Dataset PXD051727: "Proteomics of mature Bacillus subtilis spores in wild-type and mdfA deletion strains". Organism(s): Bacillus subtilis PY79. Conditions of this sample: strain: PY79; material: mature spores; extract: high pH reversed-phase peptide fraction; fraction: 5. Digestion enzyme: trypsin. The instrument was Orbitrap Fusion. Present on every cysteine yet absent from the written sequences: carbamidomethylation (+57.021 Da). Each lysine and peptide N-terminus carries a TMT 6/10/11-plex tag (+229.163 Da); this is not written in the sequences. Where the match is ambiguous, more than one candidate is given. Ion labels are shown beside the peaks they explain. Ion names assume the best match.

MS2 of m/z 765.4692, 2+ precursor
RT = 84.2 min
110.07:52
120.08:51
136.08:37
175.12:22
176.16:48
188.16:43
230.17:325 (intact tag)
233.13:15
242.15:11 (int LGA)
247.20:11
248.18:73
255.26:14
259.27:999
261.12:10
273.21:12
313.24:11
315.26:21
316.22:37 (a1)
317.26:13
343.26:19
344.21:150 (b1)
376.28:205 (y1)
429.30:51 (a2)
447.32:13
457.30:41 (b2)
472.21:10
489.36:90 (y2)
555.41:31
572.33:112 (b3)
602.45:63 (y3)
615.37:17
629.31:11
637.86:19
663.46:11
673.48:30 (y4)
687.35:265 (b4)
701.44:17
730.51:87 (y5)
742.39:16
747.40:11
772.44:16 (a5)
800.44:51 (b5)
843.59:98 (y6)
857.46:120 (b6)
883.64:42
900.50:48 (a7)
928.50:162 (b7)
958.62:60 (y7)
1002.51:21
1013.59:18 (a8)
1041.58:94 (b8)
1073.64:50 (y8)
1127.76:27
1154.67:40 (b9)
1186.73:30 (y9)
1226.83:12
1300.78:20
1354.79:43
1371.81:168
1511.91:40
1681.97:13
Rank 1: NIDDLGALLK
Conf.: 99%
Modifications: only the fixed ones | Molecular formula: C63[13C]8H122N14[15N]2O20 | Calculated mass: 1528.9230 Da | Error: +0.5 ppm | Matched intensity: 53% | Backbone bonds with an ion: 9 of 9 | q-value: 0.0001 | Taxon: Bacillus subtilis